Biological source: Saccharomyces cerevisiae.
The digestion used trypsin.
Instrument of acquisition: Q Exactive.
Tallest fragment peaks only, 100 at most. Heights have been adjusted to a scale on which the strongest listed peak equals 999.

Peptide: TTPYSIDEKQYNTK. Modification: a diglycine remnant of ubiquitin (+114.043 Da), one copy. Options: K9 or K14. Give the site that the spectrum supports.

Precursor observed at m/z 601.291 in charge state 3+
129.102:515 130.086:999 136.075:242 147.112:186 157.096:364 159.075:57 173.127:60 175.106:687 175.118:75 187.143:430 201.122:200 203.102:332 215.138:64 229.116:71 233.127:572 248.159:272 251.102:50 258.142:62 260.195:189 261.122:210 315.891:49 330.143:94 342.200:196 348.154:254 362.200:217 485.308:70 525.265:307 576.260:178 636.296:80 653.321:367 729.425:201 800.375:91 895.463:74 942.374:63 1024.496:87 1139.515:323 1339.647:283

Fits K9, not K14: y2 at 248.159, y4 at 525.265 and y5 at 653.321. K9 is the site: TTPYSIDEK[+114.0429]QYNTK.

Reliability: 90%
Assigned peaks:
129.102	y1-H2O
130.086	y1-NH3
136.075	Imm-Y
147.112	y1
173.127	internal SI-CO
175.106	a2
201.122	internal SI
203.102	b2
229.116	internal ID
233.127	internal PY-CO
248.159	y2
251.102	internal YS
261.122	internal PY
330.143	internal PYS-H2O
348.154	internal PYS
362.200	y3
525.265	y4
576.260	internal PYSID
636.296	y5-NH3
653.321	y5
800.375	y12 2+
895.463	y6
1024.496	y7
1139.515	y8
1339.647	y10